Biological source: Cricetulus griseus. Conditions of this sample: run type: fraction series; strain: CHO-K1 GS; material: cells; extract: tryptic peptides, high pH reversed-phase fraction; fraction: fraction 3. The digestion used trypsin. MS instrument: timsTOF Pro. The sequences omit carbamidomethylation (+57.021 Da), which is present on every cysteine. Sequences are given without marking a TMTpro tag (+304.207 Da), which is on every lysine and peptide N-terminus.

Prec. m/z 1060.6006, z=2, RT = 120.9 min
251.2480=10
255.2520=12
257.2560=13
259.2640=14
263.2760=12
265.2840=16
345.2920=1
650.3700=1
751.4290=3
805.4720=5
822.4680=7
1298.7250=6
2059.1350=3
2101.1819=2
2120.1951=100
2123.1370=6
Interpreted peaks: 805.4720 -> y4; 1298.7250 -> y9; 751.4290 -> b4; 822.4680 -> b5 +A; 2120.1951 -> precursor
Best hit: AFDLAPPEAVPEQK
Assignment confidence: tentative
Precursor neutral mass: 2119.187 Da